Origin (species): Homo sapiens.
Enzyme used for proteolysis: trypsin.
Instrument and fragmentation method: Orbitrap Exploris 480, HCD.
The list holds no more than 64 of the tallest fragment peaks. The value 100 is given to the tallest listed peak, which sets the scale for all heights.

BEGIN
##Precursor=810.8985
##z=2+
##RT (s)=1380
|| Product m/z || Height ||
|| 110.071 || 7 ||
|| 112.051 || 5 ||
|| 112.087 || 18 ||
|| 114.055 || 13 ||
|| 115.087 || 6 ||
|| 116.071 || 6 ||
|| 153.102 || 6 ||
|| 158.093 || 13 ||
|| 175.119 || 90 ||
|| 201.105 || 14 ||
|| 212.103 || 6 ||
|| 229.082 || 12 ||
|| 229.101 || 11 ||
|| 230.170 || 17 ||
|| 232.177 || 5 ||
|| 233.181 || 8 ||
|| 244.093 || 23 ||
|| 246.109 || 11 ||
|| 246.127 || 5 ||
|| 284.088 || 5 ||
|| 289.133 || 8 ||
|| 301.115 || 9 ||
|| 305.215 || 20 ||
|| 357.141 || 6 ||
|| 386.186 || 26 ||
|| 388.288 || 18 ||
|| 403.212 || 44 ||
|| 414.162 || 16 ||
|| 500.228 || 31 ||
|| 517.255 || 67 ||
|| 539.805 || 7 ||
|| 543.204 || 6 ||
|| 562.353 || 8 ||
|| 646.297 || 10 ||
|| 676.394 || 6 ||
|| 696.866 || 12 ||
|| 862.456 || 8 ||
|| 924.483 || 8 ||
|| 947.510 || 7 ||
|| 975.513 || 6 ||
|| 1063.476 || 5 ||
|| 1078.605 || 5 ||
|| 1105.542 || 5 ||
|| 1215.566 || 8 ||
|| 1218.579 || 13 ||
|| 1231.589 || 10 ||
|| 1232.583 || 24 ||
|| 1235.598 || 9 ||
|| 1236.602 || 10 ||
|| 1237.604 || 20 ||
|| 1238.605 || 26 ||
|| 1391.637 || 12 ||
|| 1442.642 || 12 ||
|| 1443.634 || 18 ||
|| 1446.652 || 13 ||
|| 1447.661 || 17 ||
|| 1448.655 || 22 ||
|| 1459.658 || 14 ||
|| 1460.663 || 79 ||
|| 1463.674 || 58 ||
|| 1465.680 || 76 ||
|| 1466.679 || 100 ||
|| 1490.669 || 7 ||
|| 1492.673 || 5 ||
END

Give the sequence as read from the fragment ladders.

With m/z 810.8985 and charge 2+, the precursor has a neutral mass of 1619.782 Da.

y series read C-terminus first; origin at water plus a proton (19.018):
y1 175.119: +156.101 = R
y3 403.212: +228.093 = possibly D + L/I, or E + V, or M + P, or N + N (order not shown)
y4 517.255: +114.043 = N
y5 646.297: +129.042 = E
y6 1078.605: +432.308 = K(+304.21)
Taking the last y ion from MH+ leaves 542.18 = a gap that this step does not resolve

b ladder from the N-terminus, baseline proton = 1.007:
b1 114.055: +113.048 = A with the terminal +42.01
b2 229.082: +115.027 = D
b3 357.141: +128.059 = Q
b4 414.162: +57.021 = G
b5 543.204: +129.042 = E
b6 975.513: +432.309 = K(+304.21)

That gives (ac)-ADQGEK(tmtpro)EN[228.093]R; these steps do not settle the rest.

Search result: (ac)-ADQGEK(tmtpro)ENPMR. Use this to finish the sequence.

PM weighs 228.093, for the gap of 228.093.
The whole peptide comes to 1619.790 Da, against 1619.782 measured.

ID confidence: 0.99
Assigned peaks:
imm(R-NH3)	112.087
b1	114.055
y1-NH3	158.093
y1	175.119
b2	229.082
y2-NH3	289.133
internal DQG	301.115
whole tag	305.215
b3	357.141
y3-NH3	386.186
y3	403.212
b4	414.162
y4-NH3	500.228
y4	517.255
y6^2+	539.805
b5	543.204
y5	646.297
internal K(tmtpro)EN	676.394
y9^2+	696.866
a6	947.510
b6	975.513
y6	1078.605